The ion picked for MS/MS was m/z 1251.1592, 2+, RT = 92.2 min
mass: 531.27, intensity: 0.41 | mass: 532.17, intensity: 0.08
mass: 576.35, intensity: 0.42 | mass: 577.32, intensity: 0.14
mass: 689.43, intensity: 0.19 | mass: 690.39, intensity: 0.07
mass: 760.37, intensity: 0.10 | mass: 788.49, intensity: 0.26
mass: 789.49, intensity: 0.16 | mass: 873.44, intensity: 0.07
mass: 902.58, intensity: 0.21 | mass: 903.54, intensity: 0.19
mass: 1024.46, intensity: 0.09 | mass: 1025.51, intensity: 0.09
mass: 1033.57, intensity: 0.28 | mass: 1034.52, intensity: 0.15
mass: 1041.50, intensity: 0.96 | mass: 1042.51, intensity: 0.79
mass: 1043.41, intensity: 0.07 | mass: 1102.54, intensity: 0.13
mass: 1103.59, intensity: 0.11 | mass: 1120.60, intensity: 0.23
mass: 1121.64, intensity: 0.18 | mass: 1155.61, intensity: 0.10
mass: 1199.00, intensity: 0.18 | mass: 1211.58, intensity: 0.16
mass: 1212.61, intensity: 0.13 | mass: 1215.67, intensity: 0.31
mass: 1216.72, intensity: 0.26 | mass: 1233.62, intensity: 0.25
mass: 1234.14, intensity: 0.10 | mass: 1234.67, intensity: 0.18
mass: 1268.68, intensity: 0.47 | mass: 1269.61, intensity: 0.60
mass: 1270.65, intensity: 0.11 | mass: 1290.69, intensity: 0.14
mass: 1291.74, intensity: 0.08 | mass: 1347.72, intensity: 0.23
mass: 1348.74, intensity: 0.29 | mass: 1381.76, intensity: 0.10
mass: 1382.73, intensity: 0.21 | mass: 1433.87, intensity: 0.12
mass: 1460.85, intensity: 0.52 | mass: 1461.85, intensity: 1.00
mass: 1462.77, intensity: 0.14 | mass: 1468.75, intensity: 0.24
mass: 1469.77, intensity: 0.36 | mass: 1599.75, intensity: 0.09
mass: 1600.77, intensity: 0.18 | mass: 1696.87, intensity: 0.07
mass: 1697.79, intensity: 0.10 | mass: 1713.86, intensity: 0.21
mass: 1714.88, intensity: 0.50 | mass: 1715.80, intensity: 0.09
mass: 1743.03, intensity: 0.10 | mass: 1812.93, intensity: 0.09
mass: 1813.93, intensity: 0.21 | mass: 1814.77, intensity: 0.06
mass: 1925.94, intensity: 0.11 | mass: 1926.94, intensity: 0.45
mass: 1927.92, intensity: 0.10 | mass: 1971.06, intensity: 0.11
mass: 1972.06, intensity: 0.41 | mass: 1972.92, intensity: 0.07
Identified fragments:
mz,ion
531.27,y5
760.37,y7 +ND
873.44,y8 +L
1041.50,y10 +PA
1211.58,y12 +GL
1268.68,y13 +G
1381.76,y14 +I
1468.75,y15 +S
1599.75,y16 +M
1713.86,y17 +N
1812.93,y18 +V
1925.94,y19 +I
576.35,b3 +(tmtpro)-GVD
689.43,b4 +I
788.49,b5 +V
902.58,b6 +N
1033.57,b7 +M
1120.60,b8 +S
1233.62,b9 +I
1290.69,b10 +G
1347.72,b11 +G
1460.85,b12 +L
1971.06,b17
1024.46,y10-NH3
1696.87,y17-NH3
1102.54,b8-H2O
1215.67,b9-H2O
532.17,y5 M+1
577.32,b3 M+1
690.39,b4 M+1
789.49,b5 M+1
1034.52,b7 M+1
1042.51,y10 M+1
1121.64,b8 M+1
1212.61,y12 M+1
1291.74,b10 M+1
Candidate peptides:
* (tmtpro)-GVDIVNMSIGGLPALNDGNNAR: 99%
Molecular formula: C99[13C]7H178N30[15N]2O35S | Share of listed intensity explained: 56% | Source protein: Outer membrane stress sensor protease DegS (KY5_2774, A0A291Q840) | Species: Streptomyces formicae | Measured neutral mass: 2500.304 Da | Stretches of unproven order: G1-D3, P13-A14, N16-D17, G18-R22

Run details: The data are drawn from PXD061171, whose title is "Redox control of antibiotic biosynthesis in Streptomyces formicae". Species: Streptomyces formicae. Recorded for this sample: material: whole-cell biomass; medium: SFM agar; time: 5 days growth. The sample was digested using trypsin. Acquired on Orbitrap Eclipse with CID. Expect fragment mass errors of up to 0.5 m/z.